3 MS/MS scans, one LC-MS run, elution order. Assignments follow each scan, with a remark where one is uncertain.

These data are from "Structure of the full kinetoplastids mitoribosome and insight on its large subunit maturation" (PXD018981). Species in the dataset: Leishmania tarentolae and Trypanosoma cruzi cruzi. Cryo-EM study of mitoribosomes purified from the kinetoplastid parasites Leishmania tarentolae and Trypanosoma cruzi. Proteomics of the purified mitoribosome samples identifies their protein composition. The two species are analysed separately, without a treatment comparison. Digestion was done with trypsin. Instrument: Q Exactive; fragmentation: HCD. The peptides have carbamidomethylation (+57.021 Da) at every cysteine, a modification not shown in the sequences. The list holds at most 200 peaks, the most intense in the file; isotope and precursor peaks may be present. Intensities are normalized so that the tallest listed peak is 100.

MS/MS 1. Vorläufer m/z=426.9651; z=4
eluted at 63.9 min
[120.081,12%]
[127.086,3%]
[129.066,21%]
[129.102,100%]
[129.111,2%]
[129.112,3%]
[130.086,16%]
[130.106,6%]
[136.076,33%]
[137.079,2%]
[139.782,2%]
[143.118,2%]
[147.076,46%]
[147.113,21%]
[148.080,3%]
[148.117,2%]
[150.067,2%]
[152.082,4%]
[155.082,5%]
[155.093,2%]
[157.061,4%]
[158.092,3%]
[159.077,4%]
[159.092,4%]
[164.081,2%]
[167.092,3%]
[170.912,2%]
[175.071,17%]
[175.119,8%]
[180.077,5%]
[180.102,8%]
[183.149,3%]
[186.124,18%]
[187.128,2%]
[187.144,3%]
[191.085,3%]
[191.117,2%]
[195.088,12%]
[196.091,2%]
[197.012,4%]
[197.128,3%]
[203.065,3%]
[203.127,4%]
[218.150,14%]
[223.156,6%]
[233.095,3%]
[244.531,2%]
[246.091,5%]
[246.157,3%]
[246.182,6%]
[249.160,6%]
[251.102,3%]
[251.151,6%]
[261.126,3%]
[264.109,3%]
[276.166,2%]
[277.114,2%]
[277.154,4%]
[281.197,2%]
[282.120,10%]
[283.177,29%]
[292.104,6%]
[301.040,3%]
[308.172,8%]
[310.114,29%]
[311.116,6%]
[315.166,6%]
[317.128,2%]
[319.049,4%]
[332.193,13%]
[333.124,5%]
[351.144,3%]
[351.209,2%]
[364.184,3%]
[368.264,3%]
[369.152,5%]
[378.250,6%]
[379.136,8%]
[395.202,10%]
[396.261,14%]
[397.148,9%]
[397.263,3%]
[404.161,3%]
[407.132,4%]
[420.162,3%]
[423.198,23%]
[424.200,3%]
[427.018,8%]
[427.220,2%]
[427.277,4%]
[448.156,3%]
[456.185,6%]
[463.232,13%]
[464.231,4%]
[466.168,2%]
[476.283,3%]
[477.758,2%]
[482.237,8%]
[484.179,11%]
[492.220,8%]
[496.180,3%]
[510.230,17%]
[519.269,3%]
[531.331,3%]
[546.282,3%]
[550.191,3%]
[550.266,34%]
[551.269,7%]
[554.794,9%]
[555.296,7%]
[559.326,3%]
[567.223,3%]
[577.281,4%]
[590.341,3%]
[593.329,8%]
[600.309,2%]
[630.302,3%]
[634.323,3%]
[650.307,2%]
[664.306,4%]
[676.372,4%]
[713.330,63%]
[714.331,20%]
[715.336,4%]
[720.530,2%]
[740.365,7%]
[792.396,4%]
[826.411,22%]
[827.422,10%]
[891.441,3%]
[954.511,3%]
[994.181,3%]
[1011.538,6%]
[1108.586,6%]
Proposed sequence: SSN(deam)GHLPGKIYSMNAK
P(correct): 0.90
Precursor mass error: +0.7 ppm; Backbone bonds with an ion: 12 of 15; Observed mass: 1703.831 Da
Fragment ions: 129.102 [y(1)-H2O]; 713.330 [y(6)]; 147.076 [a(2)]; 550.266 [y(5)]; 136.076 [immonium Y]; 310.114 [int N(deam)GH]; 283.177 [int PGK]; 423.198 [int N(deam)GHL]; 826.411 [y(7)]; 147.113 [y(1)]; 714.331 [y(6) isotope]; 175.071 [b(2)]; 130.086 [y(1)-NH3]; 396.261 [int LPGK]; 218.150 [y(2)]; 463.232 [y(4)]; 332.193 [y(3)]; 484.179 [b(5)]; 827.422 [y(7) isotope]; 397.148 [int SN(deam)GH]; 554.794 [y(10)^2+]; 308.172 [int GHL]; 551.269 [y(5) isotope]; 555.296 [y(10)^2+ isotope]; 315.166 [y(3)-NH3]; 456.185 [a(5)]; 1108.586 [y(10)]; 311.116 [int N(deam)GH isotope]; 1011.538 [y(9)]; 333.124 [int SMN]; 157.061 [b(2)-H2O]; 464.231 [y(4) isotope]; 715.336 [y(6) 2nd isotope]; 424.200 [int N(deam)GHL isotope]; 404.161 [int SMNA]; 546.282 [y(10)-NH3^2+]; 148.080 [a(2) isotope]; 559.326 [int PGKIY]; 954.511 [y(8)]; 397.263 [int LPGK isotope]; 364.184 [int IYS]; 466.168 [b(5)-H2O]; 317.128 [int MNA]; 477.758 [y(8)^2+]; 148.117 [y(1) isotope]; 137.079 [immonium Y isotope]

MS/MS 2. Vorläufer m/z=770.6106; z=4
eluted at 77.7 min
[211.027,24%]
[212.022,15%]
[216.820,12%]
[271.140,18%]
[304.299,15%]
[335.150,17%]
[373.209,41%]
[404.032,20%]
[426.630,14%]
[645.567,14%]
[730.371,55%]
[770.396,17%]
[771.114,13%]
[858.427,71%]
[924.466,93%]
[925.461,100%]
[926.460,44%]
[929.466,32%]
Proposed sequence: GAAASAGAAQGAGKESEQSYGNWAGAGATQPEK picked at isotope +1
P(correct): 0.60
Next best: something unlisted 0.40
Observed mass: 3078.413 Da (M+1 peak)
Fragment ions: 858.427 [y(9)]; 730.371 [y(7)]; 373.209 [y(3)]; 929.466 [y(10)]; 271.140 [b(4)]

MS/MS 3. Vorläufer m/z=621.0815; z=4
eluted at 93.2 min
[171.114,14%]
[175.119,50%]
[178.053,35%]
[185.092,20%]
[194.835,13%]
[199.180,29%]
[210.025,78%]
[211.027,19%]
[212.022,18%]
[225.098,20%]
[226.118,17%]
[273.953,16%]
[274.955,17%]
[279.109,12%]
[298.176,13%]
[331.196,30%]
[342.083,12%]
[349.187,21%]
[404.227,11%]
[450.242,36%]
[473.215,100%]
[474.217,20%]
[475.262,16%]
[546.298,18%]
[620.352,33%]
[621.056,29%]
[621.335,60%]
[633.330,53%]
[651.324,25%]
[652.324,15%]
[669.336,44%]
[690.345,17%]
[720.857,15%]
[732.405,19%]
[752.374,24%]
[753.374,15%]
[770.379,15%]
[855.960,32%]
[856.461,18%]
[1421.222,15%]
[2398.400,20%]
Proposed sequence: HSTFPVTPPKRQPNCLGLGFAR picked at isotope +1
P(correct): 0.90
Backbone bonds with an ion: 6 of 21; Observed mass: 2480.297 Da (M+1 peak)
Fragment ions: 473.215 [b(4)]; 175.119 [y(1)]; 669.336 [b(6)]; 450.242 [y(4)]; 855.960 [y(15)^2+]; 651.324 [b(6)-H2O]; 752.374 [b(7)-H2O]; 474.217 [b(4) isotope]; 225.098 [b(2)]; 856.461 [y(15)^2+ isotope]; 546.298 [y(5)-NH3]; 226.118 [int QP]; 770.379 [b(7)]; 652.324 [b(6)-H2O isotope]; 753.374 [b(7)-H2O isotope]; 171.114 [int LG]; 298.176 [int PVT]